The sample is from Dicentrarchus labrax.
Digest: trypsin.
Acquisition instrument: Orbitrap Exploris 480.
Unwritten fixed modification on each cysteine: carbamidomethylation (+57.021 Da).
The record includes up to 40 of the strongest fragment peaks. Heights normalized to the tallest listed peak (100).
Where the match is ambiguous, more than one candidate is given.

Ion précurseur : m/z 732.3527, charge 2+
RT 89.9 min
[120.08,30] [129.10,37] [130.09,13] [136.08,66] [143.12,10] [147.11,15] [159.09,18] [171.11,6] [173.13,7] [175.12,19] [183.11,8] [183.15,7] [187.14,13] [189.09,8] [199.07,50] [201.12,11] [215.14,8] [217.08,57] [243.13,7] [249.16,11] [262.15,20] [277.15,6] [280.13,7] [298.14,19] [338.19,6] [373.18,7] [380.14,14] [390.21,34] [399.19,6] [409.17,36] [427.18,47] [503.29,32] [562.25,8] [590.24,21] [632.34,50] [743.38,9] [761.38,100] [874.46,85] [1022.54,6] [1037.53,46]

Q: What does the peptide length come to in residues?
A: Residues: 12.

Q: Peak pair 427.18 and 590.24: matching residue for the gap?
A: Spacing 163.06 -> tyrosine (Y), residue mass 163.06.

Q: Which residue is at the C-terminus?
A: That is arginine (R).

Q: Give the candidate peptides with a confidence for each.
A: (pyro)-QVSEYLEEIQSR
Estimated confidence: firm

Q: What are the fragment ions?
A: 136.08 is imm(Y); 175.12 is y1; 183.11 is a2; 189.09 is internal SE-CO; 199.07 is internal SE-H2O; 215.14 is internal LE-CO; 217.08 is internal SE; 243.13 is internal LE; 249.16 is internal YL-CO; 262.15 is y2; 277.15 is internal YL; 280.13 is b3-H2O; 298.14 is b3; 373.18 is y3-NH3; 380.14 is internal SEY; 390.21 is y3; 399.19 is a4; 409.17 is b4-H2O; 427.18 is b4; 503.29 is y4; 590.24 is b5; 632.34 is y5; 761.38 is y6; 874.46 is y7; 1037.53 is y8

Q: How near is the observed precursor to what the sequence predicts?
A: -2.1 ppm, based on a calculated m/z of 732.3543.

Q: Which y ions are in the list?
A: y1, y2, y3, y4, y5, y6, y7 and y8.

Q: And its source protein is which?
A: Apolipoprotein Ea (apoea, A0A8C4E134), residues 162 to 173.

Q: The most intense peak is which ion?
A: m/z 761.38 represents y6, namely the last 6 residues (EEIQSR), charge 1+.